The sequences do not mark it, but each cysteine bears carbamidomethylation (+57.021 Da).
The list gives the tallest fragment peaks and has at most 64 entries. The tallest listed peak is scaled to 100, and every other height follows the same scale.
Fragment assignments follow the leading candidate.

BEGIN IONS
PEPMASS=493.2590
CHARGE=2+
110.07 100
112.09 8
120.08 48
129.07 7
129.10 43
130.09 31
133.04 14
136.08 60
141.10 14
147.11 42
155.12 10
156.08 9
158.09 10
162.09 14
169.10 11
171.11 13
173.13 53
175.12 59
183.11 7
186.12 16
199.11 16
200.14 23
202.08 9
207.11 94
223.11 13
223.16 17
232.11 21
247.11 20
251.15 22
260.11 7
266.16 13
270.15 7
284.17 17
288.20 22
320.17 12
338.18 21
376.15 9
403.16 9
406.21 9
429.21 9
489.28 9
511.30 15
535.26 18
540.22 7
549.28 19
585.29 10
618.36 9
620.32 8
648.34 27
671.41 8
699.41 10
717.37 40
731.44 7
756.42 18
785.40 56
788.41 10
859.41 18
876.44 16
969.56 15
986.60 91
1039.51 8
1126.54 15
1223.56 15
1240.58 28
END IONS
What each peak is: 147.11 = y1 +K | 406.21 = y3 +CV | 535.26 = y4 +E | 648.34 = y5 +I | 785.40 = y6 +H | 338.18 = b3 +SLH | 129.10 = y1-H2O | 130.09 = y1-NH3 | 183.11 = b2-H2O | 320.17 = b3-H2O | 173.13 = a2 | 403.16 = int. IEC | 540.22 = int. HIEC | 110.07 = Imm-H | 133.04 = Imm-C(cam)
Sequences that fit:
- SLHIECVK, 99%
Molecular formula: C42H72N12O13S
Calculated monoisotopic mass: 984.5063 Da
Precursor mass error: -2.8 ppm
Explained intensity: 32%
Protein's organism: Spodoptera frugiperda
Neutral mass: 984.503 Da

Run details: Species listed for the study: Spodoptera frugiperda and Trichoplusia ni. Experimental condition: strain: Sf21; material: cells; extract: tryptic peptides, high pH reversed-phase prefractionated; method: MaxQuant Andromeda peak list, HCD FTMS. Proteins were cut into peptides with trypsin. Multiply charged fragments may be listed at their singly charged m/z, since the data were charge-deconvoluted.